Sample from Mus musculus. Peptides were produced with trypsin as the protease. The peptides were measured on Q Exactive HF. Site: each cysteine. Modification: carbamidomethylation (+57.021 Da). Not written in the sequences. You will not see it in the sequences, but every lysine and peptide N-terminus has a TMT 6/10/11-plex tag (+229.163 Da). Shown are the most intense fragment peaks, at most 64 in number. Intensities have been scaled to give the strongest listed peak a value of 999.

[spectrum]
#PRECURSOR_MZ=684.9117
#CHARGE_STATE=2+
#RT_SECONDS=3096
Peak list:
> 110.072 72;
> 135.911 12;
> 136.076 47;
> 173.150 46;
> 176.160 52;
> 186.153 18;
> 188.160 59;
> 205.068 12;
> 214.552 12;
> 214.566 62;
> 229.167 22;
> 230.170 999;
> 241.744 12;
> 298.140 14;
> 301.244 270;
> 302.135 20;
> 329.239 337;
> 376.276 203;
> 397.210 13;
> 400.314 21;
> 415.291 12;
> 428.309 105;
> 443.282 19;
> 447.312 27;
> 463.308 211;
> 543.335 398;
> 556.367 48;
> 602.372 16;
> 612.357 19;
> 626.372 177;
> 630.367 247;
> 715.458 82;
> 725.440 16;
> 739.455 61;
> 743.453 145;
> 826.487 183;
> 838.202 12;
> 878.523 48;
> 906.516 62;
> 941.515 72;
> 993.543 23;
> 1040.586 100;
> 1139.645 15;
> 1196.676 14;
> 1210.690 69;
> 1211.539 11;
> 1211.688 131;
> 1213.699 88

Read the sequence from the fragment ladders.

With a charge of 2+, the precursor at m/z 684.9117 amounts to 1367.809 Da as a neutral molecule.

y ladder, starting at 19.018 for water plus a proton, read from the C-terminus:
y1 376.276: +357.258 = K(+229.16)
y2 463.308: +87.032 = S
y3 626.372: +163.064 = Y
y4 739.455: +113.083 = L/I
y5 826.487: +87.032 = S
y6 941.515: +115.028 = D
y7 1040.586: +99.071 = V
Remainder from the last y ion to MH+: 328.23 = V with the terminal +229.16

From the N-terminus, the b series, with one proton (1.007) as its origin:
b1 329.239: +328.232 = V with the terminal +229.16
b2 428.309: +99.070 = V
b3 543.335: +115.026 = D
b4 630.367: +87.032 = S
b5 743.453: +113.086 = L/I
b6 906.516: +163.063 = Y
b7 993.543: +87.027 = S
Whole peptide (MH+, less water) minus the last b ion: 357.26 = K(+229.16)

Spectrum assigned to VVDSLYSK (calc. 1367.807 Da). The steps do not tell L from I, so the letters chosen there are not shown by the ladders.

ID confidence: 99%
Marked peaks: 136.076 imm(Y) | 230.170 tag ion | 301.244 a1 | 302.135 VDS internal | 329.239 b1 | 376.276 y1 | 400.314 a2 | 428.309 b2 | 463.308 y2 | 543.335 b3 | 602.372 a4 | 612.357 b4-H2O | 626.372 y3 | 630.367 b4 | 715.458 a5 | 725.440 b5-H2O | 739.455 y4 | 743.453 b5 | 826.487 y5 | 878.523 a6 | 906.516 b6 | 941.515 y6 | 993.543 b7 | 1040.586 y7